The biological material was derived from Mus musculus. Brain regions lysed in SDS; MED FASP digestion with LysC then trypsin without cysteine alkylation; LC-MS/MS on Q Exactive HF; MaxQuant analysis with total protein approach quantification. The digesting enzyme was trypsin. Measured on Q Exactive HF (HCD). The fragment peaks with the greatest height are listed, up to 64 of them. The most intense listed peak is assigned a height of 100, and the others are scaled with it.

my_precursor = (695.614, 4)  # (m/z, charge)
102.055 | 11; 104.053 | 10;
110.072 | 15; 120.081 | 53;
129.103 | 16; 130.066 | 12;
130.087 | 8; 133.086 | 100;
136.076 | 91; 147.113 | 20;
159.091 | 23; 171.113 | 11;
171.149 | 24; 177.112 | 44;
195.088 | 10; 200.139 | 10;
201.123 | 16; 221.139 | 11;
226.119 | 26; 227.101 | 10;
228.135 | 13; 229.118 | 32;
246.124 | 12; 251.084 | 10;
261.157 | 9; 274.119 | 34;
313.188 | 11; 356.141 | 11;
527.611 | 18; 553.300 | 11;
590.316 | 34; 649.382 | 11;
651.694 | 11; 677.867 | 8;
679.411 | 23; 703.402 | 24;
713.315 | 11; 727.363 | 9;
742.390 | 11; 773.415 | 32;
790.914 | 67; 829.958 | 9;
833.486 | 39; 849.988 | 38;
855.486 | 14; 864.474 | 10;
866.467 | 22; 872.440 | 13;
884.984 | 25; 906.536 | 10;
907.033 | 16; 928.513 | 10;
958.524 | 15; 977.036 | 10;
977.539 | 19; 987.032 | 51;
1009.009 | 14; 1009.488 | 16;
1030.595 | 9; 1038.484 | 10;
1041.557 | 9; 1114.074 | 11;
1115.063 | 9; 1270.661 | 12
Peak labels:
147.113  y1
855.486  y7
1041.557  y8
677.867  y11^2
742.390  y12^2
790.914  y13^2
527.611  y13^3
872.440  y14^2
1009.009  y16^2
1114.074  y18^2
229.118  b2
553.300  b5
129.103  y1-18
130.087  y1-17
201.123  a2
102.055  imm. E
110.072  imm. H
136.076  imm. Y
159.091  imm. W
ID: VEVPQPLSWYPEELAWHTNLSRK
Estimated confidence: very likely
Lower-ranked matches: -
Molecular formula: C129H191N33O36
Intensity explained: 31%
Backbone bonds with an ion: 10 of 22
Protein match: RNA cytosine C(5)-methyltransferase NSUN2 (Nsun2, Q1HFZ0)
Position in protein: 112-134
Protein's organism: Mus musculus
Measured neutral mass: 2778.427 Da
Order not shown by the fragments: V1-E2, V3-Q5, P6-L7, S8-W9, E13-A15, H17-R22